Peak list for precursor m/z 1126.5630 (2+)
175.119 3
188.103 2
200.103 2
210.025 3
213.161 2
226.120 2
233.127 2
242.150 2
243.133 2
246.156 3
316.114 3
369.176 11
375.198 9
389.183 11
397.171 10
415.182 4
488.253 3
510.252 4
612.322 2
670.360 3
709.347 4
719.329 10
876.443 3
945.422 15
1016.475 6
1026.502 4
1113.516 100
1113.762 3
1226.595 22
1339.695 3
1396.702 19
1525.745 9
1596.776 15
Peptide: EEGVLQAEGLLPAPEGATDEAR, probability 90%
Explained intensity: 82%
Cleavages seen: 13 of 21
Neutral mass: 2251.111 Da
Fragment matches:
* 1113.52 = y11
* 1226.60 = y12
* 1396.70 = y14
* 945.42 = y9
* 1596.78 = y16
* 719.33 = y7
* 397.17 = b4-H2O
* 1525.75 = y15
* 375.20 = y3
* 709.35 = b7-H2O
* 510.25 = b5-H2O
* 1026.50 = b10
* 415.18 = b4
* 246.16 = y2
* 316.11 = b3
* 175.12 = y1
* 1339.70 = y13
* 242.15 = int. LQ
* 200.10 = int. QA
* 213.16 = int. VL

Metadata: Sample organism: Phaeocystis antarctica. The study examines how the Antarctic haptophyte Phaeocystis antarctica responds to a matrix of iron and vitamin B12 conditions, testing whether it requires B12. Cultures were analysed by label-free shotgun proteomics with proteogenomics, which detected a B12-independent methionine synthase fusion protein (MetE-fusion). Protease: trypsin. The instrument used was Q Exactive.